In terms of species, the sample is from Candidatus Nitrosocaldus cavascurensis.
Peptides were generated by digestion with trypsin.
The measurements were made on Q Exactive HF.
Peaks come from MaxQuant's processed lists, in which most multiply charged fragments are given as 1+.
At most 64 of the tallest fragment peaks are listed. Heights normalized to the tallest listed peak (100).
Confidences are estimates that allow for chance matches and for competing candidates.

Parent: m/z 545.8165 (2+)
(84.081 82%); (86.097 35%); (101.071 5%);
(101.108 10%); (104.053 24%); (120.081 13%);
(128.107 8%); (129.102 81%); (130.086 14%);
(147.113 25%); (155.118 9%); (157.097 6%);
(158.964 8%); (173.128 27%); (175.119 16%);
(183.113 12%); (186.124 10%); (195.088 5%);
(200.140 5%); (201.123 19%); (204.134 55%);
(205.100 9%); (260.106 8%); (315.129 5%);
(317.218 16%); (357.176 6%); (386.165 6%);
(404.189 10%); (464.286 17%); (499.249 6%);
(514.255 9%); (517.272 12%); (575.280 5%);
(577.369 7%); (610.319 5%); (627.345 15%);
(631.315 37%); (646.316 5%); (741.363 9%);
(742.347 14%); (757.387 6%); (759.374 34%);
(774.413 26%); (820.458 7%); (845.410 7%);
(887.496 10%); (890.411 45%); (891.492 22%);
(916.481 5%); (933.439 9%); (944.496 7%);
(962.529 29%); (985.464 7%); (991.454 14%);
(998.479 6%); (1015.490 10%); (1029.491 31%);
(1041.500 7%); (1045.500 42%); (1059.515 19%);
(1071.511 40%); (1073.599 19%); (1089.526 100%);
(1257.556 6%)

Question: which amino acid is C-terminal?
Lysine (K).

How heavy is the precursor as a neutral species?
With 1.00728 as the proton mass, (m/z − 1.00728) × 2 = 1089.618 Da.

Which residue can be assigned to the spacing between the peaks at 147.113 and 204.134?
The gap is 57.021, which matches glycine (G), residue mass 57.021.

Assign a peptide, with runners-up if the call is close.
{"KAANEIFIGK": 0.99}

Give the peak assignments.
147.113 y1 +K, 204.134 y2 +G, 317.218 y3 +I, 464.286 y4 +F, 577.369 y5 +I, 820.458 y7 +NE, 891.492 y8 +A, 962.529 y9 +A, 200.140 b2 +KA, 627.345 b6, 774.413 b7 +F, 887.496 b8 +I, 129.102 y1-18, 130.086 y1-17, 186.124 y2-18, 183.113 b2-17, 610.319 b6-17, 757.387 b7-17, 101.108 a1, 315.129 internal ANE, 357.176 internal NEI, 386.165 internal AANE, 84.081 imm. K-17, 86.097 imm. L/I, 120.081 imm. F

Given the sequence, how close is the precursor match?
Computed m/z 545.8164, giving +0.2 ppm error.

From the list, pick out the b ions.
b2, b6, b7 and b8.

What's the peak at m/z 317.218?
Peak at m/z 317.218, assigned y3: the last 3 residues (IGK), charge 1+.